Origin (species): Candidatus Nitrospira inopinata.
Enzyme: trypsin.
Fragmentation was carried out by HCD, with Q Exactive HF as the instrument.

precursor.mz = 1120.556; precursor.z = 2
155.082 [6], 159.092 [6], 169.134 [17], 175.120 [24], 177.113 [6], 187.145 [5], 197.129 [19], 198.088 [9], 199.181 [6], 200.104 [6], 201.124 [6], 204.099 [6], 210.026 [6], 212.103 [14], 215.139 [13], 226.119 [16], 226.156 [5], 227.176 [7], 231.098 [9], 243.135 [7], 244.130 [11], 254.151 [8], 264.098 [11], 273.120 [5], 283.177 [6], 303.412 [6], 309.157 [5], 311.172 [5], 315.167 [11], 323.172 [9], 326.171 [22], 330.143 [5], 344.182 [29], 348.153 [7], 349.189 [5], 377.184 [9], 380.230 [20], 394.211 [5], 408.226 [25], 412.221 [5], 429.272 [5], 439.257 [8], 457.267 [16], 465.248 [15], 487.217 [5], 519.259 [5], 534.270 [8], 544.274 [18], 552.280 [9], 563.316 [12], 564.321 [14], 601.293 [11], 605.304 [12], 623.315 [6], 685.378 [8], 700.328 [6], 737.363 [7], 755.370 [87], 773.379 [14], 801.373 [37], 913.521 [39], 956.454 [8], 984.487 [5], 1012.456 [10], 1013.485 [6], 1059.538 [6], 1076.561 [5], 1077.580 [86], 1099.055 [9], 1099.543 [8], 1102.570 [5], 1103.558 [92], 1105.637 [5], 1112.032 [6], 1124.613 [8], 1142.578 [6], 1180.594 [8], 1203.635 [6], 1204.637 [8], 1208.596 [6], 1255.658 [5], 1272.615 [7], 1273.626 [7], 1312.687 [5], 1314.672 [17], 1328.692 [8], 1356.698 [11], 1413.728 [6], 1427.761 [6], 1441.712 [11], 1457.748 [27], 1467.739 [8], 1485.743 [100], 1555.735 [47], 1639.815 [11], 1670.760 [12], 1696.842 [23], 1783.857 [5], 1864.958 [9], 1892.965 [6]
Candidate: LTELLDPWRMTEPGGPVGSAGG
Probability correct: 99%
Modifications: none; Elemental formula: C98H154N26O32S; Calculated monoisotopic mass: 2239.0943 Da; Cleavages seen: 13 of 21; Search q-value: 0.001; Protein match: Fumarate hydratase class II (fumC, A0A0S4KRS4); Protein's organism: Candidatus Nitrospira; Precursor neutral mass: 2239.097 Da; Stretches of unproven order: L1-T2, P7-R9, P13-G14, P16-V17, G18-S19, A20-G22
Fragment ions: W immonium at 159.092, a2 at 187.145, b2-H2O at 197.129, y3 at 204.099, int PGG at 212.103, b2 at 215.139, int VGS-H2O at 226.119, int VGS at 244.130, int GPV at 254.151, y4-H2O at 273.120, int PGGP at 309.157, int GGPV at 311.172, int VGSA at 315.167, b3-H2O at 326.171, y5-H2O at 330.143, b3 at 344.182, y5 at 348.153, int PGGPV at 408.226, int PVGSA at 412.221, a4 at 429.272, b4-H2O at 439.257, b4 at 457.267, int PGGPVG at 465.248, y7 at 544.274, y8 at 601.293, b6 at 685.378, y10-H2O at 737.363, y10 at 755.370, int PWRMTE at 801.373, y20++ at 1013.485, b9 at 1124.613, b10 at 1255.658, b11 at 1356.698, a12 at 1457.748, b12-H2O at 1467.739, b12 at 1485.743, y16 at 1555.735, b14 at 1639.815, y17 at 1670.760, b15 at 1696.842, y18 at 1783.857, a17 at 1864.958, b17 at 1892.965